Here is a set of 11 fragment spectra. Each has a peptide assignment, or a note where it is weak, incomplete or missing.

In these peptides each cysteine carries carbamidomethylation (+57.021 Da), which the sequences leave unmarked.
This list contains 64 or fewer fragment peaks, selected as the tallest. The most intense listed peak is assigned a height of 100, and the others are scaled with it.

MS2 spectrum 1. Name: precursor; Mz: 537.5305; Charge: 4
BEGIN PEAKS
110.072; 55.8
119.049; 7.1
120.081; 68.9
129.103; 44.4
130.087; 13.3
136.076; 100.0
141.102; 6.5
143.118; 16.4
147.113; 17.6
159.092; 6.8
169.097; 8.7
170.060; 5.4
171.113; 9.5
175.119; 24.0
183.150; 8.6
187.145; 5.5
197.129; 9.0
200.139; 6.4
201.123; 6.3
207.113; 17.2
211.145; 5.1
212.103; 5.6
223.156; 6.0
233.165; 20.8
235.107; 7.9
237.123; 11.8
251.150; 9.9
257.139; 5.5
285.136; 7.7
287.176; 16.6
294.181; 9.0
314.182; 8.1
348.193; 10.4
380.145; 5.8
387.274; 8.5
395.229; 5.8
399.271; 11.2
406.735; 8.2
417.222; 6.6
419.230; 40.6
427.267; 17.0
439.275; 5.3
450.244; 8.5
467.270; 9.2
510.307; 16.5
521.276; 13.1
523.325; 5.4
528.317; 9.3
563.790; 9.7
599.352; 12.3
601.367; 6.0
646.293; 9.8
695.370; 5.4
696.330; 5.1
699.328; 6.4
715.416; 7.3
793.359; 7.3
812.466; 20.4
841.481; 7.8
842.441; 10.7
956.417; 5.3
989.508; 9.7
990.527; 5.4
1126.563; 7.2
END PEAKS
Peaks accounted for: {"y1 +K": 147.113, "y2 +F": 294.181, "y3 +T": 395.229, "y4 +K": 523.325, "y6 +GD": 695.370, "y6^2": 348.193, "y7 +F": 842.441, "y8 +F": 989.508, "y9 +H": 1126.563, "y9^2": 563.790, "b2 +KA": 200.139, "b4 +GG": 314.182, "b5 +I": 427.267, "b6 +T": 528.317, "y1-H2O": 129.103, "y1-NH3": 130.087, "b3-H2O^2": 120.081, "b6-H2O": 510.307, "a5": 399.271, "internal GI-CO": 143.118, "internal GI": 171.113, "internal IH-CO": 223.156, "internal IH": 251.150, "internal HF-CO": 257.139, "internal HF": 285.136, "internal TYD": 380.145, "immonium H": 110.072, "immonium Y": 136.076}
Best match: KAGGITYDTIHFFGDKTFK isolated at M+1
Conf.: almost certain, 99%
PTMs: none
Molecular formula: C101H148N24O28
Monoisotopic mass: 2145.0895 Da
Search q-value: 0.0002
Precursor neutral mass: 2146.093 Da (M+1 peak)

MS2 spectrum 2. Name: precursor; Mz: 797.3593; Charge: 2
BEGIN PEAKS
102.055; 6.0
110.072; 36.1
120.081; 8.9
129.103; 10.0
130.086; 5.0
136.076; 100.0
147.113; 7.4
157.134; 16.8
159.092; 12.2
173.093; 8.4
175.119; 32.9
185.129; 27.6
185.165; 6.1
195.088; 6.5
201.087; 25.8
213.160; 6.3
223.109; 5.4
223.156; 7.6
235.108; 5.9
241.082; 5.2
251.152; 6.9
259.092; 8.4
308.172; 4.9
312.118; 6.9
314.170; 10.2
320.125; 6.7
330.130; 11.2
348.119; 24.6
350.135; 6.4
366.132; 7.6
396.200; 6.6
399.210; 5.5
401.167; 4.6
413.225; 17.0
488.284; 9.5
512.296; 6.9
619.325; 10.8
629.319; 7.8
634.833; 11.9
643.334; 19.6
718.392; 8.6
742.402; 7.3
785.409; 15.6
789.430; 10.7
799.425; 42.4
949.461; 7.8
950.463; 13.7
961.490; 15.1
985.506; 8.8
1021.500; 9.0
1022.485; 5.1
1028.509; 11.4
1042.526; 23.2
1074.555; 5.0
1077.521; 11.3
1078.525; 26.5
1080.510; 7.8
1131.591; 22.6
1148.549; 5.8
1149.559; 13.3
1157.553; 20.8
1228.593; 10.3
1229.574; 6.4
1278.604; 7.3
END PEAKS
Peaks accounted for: -
Best match: unknown
Precursor neutral mass: 1592.704 Da

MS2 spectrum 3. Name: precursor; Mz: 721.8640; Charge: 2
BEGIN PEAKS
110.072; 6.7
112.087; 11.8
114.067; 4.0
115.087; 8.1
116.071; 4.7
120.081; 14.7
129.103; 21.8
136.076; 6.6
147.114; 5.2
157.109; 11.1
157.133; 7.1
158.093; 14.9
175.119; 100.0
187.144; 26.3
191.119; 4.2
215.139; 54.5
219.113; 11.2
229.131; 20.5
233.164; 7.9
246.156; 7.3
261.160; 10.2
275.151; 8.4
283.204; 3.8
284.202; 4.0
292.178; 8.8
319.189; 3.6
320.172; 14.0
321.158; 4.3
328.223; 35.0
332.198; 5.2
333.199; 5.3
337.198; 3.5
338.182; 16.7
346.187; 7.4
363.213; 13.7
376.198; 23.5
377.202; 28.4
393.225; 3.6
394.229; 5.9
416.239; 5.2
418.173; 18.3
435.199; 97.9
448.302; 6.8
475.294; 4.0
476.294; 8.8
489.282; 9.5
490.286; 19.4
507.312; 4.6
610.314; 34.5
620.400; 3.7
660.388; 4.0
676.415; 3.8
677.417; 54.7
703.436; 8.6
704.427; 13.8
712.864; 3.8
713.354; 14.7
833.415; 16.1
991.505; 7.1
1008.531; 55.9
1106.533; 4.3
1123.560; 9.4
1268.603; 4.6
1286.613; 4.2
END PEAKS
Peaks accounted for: {"y1 +R": 175.119, "y4 +CFK": 610.314, "y8": 1008.531, "y9 +N[Deamidated]": 1123.560, "y10 +Y": 1286.613, "b2 +RY": 320.172, "b3 +N[Deamidated]": 435.199, "b7": 833.415, "b10 +CFK": 1268.603, "y1-H2O": 157.109, "y1-NH3": 158.093, "y8-NH3": 991.505, "y9-NH3": 1106.533, "b3-NH3": 418.173, "a2": 292.178, "p-H2O^2": 712.864, "p-NH3^2": 713.354, "immonium R-NH3": 112.087, "immonium F": 120.081, "immonium Y": 136.076}
Best match: RYN[Deamidated]GIIDCFKR
Conf.: almost certain, 99%
PTMs: deamidation on N3
Molecular formula: C63H99N19O18S
Monoisotopic mass: 1441.7136 Da
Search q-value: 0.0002
Precursor neutral mass: 1441.713 Da

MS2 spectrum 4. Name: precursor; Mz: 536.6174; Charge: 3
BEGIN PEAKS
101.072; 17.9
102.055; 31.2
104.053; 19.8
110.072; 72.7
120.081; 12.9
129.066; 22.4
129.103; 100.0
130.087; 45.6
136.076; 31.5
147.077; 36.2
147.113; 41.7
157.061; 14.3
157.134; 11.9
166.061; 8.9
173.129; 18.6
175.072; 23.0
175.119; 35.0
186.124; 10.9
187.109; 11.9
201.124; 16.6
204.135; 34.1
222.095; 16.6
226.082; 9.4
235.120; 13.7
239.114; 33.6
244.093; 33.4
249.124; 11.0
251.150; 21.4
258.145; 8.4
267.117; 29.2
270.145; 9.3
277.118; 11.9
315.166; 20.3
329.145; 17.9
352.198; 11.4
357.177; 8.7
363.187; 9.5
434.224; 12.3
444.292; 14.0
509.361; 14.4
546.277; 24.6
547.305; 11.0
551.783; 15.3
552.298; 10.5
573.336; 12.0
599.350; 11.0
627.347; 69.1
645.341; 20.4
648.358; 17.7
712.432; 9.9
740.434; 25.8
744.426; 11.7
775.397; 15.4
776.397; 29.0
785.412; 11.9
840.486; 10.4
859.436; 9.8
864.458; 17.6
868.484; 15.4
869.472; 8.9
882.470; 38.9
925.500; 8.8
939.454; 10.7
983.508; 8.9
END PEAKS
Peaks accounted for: {"y1 +K": 147.113, "y3 +SE": 363.187, "y4 +A": 434.224, "y5 +L": 547.305, "y6 +T": 648.358, "y7 +H": 785.412, "y8 +P": 882.470, "y9 +T": 983.508, "b2 +SS": 175.072, "y1-H2O": 129.103, "y1-NH3": 130.087, "y2-H2O": 258.145, "y8-H2O": 864.458, "y10-H2O^2": 551.783, "b2-H2O": 157.061, "b3-H2O": 244.093, "b4-H2O": 357.177, "a2": 147.077, "internal IHT": 352.198, "immonium E": 102.055, "immonium H": 110.072}
Best match: SSSLIHTPHTLASEK
Conf.: almost certain, 99%
PTMs: none
Molecular formula: C69H114N20O24
Monoisotopic mass: 1606.8315 Da
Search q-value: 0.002
Precursor neutral mass: 1606.830 Da

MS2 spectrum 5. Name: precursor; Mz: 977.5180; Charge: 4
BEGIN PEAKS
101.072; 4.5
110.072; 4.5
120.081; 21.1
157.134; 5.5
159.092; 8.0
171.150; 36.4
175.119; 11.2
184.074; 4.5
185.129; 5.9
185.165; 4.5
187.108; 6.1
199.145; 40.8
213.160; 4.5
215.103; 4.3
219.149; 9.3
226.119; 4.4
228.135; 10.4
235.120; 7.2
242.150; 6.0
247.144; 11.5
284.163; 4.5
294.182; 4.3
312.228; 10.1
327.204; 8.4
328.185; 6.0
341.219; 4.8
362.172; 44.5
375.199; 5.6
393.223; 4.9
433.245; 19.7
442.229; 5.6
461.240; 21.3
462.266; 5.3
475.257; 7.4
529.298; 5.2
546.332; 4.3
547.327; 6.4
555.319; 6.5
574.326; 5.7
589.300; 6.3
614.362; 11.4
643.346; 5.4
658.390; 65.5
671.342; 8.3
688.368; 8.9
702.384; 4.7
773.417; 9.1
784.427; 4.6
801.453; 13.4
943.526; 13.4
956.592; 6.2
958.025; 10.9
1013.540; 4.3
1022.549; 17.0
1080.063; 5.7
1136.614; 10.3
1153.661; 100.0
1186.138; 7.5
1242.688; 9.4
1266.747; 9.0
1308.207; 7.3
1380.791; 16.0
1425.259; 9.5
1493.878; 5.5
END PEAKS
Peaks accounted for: {"y1 +R": 175.119, "y10": 956.592, "y12^2 +RD": 614.362, "y18^2": 958.025, "y19^2 +E": 1022.549, "y20^2 +D": 1080.063, "y21^2 +L": 1136.614, "y22^2 +V": 1186.138, "y23^2 +L": 1242.688, "y24^2 +M": 1308.207, "y26^2 +PH": 1425.259, "b2 +VV": 199.145, "b3 +I": 312.228, "y19-H2O^2": 1013.540, "a2": 171.150, "internal LGG": 228.135, "internal IAG": 242.150, "internal VIAG": 341.219, "immonium H": 110.072, "immonium F": 120.081, "immonium W": 159.092}
Best match: VVIAGAMWNNPHMLVLDEPTNFLDRDSLGGLAVAIR isolated at M+2
Conf.: more likely than not, 75%
Alternative assignments: VVIAGAMWN[Deamidated]NPHMLVLDEPTNFLDRDSLGGLAVAIR isolated at M+1, less likely, 5%; VVIAGAMWNN[Deamidated]PHMLVLDEPTNFLDRDSLGGLAVAIR isolated at M+1, less likely, 5%
Deamidation and a 13C precursor both add about 1 Da.
Precursor neutral mass: 3906.043 Da (M+2 peak)

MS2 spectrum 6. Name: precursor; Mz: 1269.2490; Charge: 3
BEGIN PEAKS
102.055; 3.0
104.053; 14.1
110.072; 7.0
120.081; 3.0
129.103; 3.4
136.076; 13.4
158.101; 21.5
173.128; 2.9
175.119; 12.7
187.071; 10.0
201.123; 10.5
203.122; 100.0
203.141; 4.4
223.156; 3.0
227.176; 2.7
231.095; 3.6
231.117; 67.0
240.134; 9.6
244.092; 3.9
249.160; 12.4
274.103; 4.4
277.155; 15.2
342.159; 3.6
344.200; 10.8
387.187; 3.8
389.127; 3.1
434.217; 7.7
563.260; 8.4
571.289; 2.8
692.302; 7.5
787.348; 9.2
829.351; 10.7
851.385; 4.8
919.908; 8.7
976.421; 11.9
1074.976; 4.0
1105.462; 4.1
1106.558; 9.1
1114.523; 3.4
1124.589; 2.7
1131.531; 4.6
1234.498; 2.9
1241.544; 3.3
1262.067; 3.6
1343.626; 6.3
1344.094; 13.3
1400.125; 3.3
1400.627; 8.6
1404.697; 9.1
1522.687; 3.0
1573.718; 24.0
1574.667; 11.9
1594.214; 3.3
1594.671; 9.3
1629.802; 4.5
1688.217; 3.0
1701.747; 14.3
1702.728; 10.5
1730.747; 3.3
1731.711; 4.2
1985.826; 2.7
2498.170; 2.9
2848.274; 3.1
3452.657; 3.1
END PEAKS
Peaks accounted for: {"y1 +R": 175.119, "y3 +CV": 434.217, "y4 +E": 563.260, "y5 +E": 692.302, "y6 +H": 829.351, "y7 +F": 976.421, "y8 +E": 1105.462, "y9 +E": 1234.498, "y12 +PNK": 1573.718, "y12^2": 787.348, "y14 +GA": 1701.747, "y14^2": 851.385, "y15^2 +H": 919.908, "y17^2 +YF": 1074.976, "y18^2 +L": 1131.531, "y20^2 +GY": 1241.544, "y22^2 +FG": 1343.626, "y23^2 +I": 1400.125, "y27^2": 1594.214, "y30^2 +SGE": 1730.747, "b2 +MV": 231.117, "b3 +L": 344.200, "a2": 203.122, "internal LS-CO": 173.128, "internal GE": 187.071, "internal LS": 201.123, "internal GEG": 244.092, "internal YL-CO": 249.160, "internal SGE": 274.103, "internal YL": 277.155, "internal KEE": 387.187, "internal EGSD": 389.127, "immonium E": 102.055, "immonium M": 104.053, "immonium H": 110.072, "immonium F": 120.081, "immonium Y": 136.076, "y23^2+i": 1400.627}
Best match: MVLSGEGSDEIFGGYLYFHGAPNKEEFHEECVR isolated at M+2
Conf.: almost certain, 99%
PTMs: only the fixed ones
Molecular formula: C169H243N43O54S2
Monoisotopic mass: 3802.7032 Da
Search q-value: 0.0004
Precursor neutral mass: 3804.725 Da (M+2 peak)

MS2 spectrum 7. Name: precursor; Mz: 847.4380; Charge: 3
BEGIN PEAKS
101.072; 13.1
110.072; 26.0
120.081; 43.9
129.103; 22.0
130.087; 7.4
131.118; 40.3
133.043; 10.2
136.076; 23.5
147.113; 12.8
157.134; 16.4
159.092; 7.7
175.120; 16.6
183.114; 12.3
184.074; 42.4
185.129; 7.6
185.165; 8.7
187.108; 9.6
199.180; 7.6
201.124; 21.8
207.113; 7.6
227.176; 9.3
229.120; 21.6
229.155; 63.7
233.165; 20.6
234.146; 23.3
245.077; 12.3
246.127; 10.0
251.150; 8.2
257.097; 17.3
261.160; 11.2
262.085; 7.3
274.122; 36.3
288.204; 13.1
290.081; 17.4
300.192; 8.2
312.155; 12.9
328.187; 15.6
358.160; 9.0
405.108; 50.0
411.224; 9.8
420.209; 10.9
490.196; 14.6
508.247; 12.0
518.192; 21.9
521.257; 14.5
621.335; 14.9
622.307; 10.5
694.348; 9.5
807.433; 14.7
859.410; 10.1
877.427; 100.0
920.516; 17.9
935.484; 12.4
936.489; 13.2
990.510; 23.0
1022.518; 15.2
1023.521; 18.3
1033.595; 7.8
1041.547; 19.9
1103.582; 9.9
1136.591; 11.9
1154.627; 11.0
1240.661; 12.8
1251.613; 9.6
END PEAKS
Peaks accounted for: -
Best match: unassigned
Precursor neutral mass: 2539.292 Da

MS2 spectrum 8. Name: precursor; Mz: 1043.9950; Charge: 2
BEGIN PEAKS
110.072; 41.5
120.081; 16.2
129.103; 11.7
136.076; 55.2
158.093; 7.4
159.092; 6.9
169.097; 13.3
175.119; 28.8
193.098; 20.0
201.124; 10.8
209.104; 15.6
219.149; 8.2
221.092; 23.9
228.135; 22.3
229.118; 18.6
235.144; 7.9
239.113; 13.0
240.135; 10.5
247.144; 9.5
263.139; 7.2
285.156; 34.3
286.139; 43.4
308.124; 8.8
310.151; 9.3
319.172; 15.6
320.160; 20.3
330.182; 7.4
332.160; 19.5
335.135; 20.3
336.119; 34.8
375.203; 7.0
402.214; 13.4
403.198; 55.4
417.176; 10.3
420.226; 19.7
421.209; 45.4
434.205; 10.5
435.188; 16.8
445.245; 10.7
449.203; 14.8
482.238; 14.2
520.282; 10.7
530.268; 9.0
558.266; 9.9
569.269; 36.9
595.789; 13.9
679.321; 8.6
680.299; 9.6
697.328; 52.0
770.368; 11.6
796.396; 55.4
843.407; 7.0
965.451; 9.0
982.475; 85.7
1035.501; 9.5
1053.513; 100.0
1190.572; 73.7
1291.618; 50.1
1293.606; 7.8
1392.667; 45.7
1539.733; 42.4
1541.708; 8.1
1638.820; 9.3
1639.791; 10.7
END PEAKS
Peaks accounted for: {"y1 +R": 175.119, "y3 +GS": 319.172, "y4 +Y": 482.238, "y5 +S": 569.269, "y6 +Q": 697.328, "y8 +WV": 982.475, "y9 +A": 1053.513, "y10 +H": 1190.572, "y10^2": 595.789, "y12 +TT": 1392.667, "y13 +F": 1539.733, "y13^2": 770.368, "b2 +LN[Deamidated]": 229.118, "b3 +G": 286.139, "b4 +Y": 449.203, "b7 +VFT": 796.396, "b11": 1291.618, "y1-NH3": 158.093, "y6-H2O": 679.321, "y6-NH3": 680.299, "y8-NH3": 965.451, "a2": 201.124, "a4": 421.209, "internal GY-CO": 193.098, "internal HA": 209.104, "internal VF-CO": 219.149, "internal GY": 221.092, "internal VQ": 228.135, "internal YV-CO": 235.144, "internal TH": 239.113, "internal VF": 247.144, "internal YV": 263.139, "internal SYG": 308.124, "internal THA": 310.151, "internal GYV": 320.160, "internal N[Deamidated]GY": 336.119, "internal N[Deamidated]GYV": 435.188, "immonium H": 110.072, "immonium F": 120.081, "immonium Y": 136.076, "immonium W": 159.092}
Best match: LN[Deamidated]GYVFTTHAWVQSYGSR
Conf.: highly likely, 95%
PTMs: deamidation on N2
Molecular formula: C96H135N25O28
Monoisotopic mass: 2085.9908 Da
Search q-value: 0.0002
Precursor neutral mass: 2085.975 Da

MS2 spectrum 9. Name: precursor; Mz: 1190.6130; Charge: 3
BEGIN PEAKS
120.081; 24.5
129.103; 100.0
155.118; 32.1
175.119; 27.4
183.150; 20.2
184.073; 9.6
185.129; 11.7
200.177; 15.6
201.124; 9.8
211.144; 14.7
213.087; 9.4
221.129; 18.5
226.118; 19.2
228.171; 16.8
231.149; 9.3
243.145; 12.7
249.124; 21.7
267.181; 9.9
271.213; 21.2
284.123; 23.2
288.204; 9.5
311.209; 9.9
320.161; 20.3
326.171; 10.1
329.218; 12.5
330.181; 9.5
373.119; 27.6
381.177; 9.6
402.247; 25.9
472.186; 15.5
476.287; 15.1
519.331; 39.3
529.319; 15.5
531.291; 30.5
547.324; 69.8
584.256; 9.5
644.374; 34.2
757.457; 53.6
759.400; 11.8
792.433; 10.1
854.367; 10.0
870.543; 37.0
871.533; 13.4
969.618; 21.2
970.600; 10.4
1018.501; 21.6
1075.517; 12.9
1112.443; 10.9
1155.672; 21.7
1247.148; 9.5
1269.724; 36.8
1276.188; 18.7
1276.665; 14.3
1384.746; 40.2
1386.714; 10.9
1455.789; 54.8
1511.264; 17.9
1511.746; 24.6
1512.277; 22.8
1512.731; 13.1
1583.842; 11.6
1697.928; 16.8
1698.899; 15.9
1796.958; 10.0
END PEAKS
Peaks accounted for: {"y1 +R": 175.119, "y2 +L": 288.204, "y3 +N": 402.247, "y4 +E": 531.291, "y6 +LL": 757.457, "y7 +I": 870.543, "y8 +V": 969.618, "y10 +GE": 1155.672, "y11 +N": 1269.724, "y12 +D": 1384.746, "y13 +A": 1455.789, "y14^2 +K": 792.433, "y15 +N": 1697.928, "y16 +V": 1796.958, "y22^2": 1247.148, "y27^2": 1511.264, "b2 +KV": 228.171, "b3 +T": 329.218, "b4 +F": 476.287, "b5 +A": 547.324, "b6 +P": 644.374, "b7 +D": 759.400, "b9 +CV": 1018.501, "b10 +G": 1075.517, "b2-NH3": 211.144, "b3-H2O": 311.209, "b5-H2O": 529.319, "b14-H2O": 1511.746, "a2": 200.177, "a5": 519.331, "internal VT": 201.124, "internal PD": 213.087, "internal TF-CO": 221.129, "internal NK": 243.145, "internal TF": 249.124, "internal APD": 284.123, "internal TFA": 320.161, "internal PEV": 326.171, "internal PDC": 373.119, "internal PDCV": 472.186, "internal PEVEE": 584.256, "immonium F": 120.081}
Best match: KVTFAPDCVGPEVEEIVNKADNGEVILLENLR isolated at M+2
Conf.: more likely than not, 70%
Alternative assignments: KVTFAPDCVGPEVEEIVN[Deamidated]KADNGEVILLENLR isolated at M+1, less likely, 30%
Deamidation and a 13C precursor both add about 1 Da.
Precursor neutral mass: 3568.817 Da (M+2 peak)

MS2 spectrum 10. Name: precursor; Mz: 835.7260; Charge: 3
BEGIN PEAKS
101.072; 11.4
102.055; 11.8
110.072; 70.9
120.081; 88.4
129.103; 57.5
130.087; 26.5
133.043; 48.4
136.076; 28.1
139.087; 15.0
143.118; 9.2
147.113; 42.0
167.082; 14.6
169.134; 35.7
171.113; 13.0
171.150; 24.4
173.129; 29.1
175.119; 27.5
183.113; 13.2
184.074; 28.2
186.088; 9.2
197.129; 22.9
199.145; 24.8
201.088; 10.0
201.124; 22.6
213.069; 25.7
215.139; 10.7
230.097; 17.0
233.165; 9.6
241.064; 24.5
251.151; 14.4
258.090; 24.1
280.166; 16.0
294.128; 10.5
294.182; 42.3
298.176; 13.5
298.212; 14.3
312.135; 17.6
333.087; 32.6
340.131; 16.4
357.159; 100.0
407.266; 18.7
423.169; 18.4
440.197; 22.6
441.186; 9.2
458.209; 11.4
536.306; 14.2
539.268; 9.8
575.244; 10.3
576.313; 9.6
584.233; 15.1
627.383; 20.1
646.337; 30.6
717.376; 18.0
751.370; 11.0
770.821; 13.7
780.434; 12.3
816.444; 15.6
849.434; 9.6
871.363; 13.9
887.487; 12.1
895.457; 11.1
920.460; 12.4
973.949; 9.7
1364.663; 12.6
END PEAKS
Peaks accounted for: {"y1 +K": 147.113, "y2 +F": 294.182, "y3 +L": 407.266, "y4 +E": 536.306, "y6 +LM": 780.434, "y7 +D": 895.457, "y11": 1364.663, "y12^2 +H": 751.370, "y16^2": 973.949, "b2 +CP": 258.090, "b3 +V": 357.159, "b4 +T": 458.209, "y1-H2O": 129.103, "y1-NH3": 130.087, "b4-H2O": 440.197, "b5-H2O": 539.268, "a1": 133.043, "a2": 230.097, "internal PV-CO": 169.134, "internal VT-CO": 173.129, "internal VT-H2O": 183.113, "internal GQ": 186.088, "internal PV": 197.129, "internal VT": 201.124, "internal IH": 251.151, "internal PVT-H2O": 280.166, "internal PVT": 298.176, "internal CGD": 333.087, "immonium Q": 101.072, "immonium E": 102.055, "immonium H": 110.072, "immonium F": 120.081}
Best match: CPVTVCGDIHGQFHDLMELFK isolated at M+2
Conf.: almost certain, 99%
PTMs: only the fixed ones
Molecular formula: C110H167N29O32S3
Monoisotopic mass: 2502.1494 Da
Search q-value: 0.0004
Precursor neutral mass: 2504.156 Da (M+2 peak)

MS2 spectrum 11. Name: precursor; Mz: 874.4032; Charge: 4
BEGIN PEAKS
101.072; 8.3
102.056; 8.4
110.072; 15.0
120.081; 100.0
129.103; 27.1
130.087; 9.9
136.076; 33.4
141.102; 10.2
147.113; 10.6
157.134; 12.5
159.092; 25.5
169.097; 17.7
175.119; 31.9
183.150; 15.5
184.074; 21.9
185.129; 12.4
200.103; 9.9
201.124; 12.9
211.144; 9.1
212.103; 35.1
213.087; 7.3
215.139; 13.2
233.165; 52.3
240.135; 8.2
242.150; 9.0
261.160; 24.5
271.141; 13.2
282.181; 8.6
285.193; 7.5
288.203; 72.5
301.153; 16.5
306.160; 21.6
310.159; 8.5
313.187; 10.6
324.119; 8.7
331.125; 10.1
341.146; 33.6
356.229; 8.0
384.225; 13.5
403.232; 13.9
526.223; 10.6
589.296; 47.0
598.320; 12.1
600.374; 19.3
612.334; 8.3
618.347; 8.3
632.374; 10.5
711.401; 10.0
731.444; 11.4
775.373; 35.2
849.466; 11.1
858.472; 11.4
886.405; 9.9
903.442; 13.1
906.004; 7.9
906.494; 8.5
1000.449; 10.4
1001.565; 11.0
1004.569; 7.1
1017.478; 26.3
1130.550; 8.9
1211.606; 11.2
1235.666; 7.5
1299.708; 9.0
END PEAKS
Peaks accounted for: {"y1 +R": 175.119, "y2 +L": 288.203, "y3 +D": 403.232, "y5 +GE": 589.296, "y6 +W": 775.373, "y7 +Q": 903.442, "y8 +N": 1017.478, "y9 +L": 1130.550, "b2 +IA": 185.129, "b3 +G": 242.150, "b4 +A": 313.187, "b5 +A": 384.225, "b7 +LD": 612.334, "b8 +V": 711.401, "b9 +F": 858.472, "y7-NH3": 886.405, "y8-NH3": 1000.449, "a2": 157.134, "a4": 285.193, "a5": 356.229, "internal PA-CO": 141.102, "internal PA": 169.097, "internal AGA": 200.103, "internal PN": 212.103, "internal PAA": 240.135, "internal AGAA": 271.141, "internal TND": 331.125, "internal PNE": 341.146, "immonium Q": 101.072, "immonium E": 102.056, "immonium F": 120.081, "immonium Y": 136.076, "immonium W": 159.092}
Best match: IAGAALDVFPNEPAAN[Deamidated]GDYFTNDLNQWGEDLR
Conf.: less likely, 30%
Alternative assignments: IAGAALDVFPN[Deamidated]EPAANGDYFTNDLNQWGEDLR, less likely, 5%
Positional isomers that this scan does not fully resolve.
Precursor neutral mass: 3493.584 Da

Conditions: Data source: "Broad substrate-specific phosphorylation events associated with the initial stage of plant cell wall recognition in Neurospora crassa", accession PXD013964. The sample under study is from Neurospora crassa. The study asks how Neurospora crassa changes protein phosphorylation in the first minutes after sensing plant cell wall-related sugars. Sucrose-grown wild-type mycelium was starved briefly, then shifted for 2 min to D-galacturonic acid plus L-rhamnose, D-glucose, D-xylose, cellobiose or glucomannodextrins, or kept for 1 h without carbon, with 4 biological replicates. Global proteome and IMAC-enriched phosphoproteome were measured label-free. Sample details: strain: FGSC 2489; genotype: wild type; medium: Vogel's salts, pre-grown on 2% sucrose; treatment: D-galacturonic acid + L-rhamnose; dose: 1 mM each; time: 2 minute. The proteins were cleaved with trypsin. Mass spectrometer used: Q Exactive.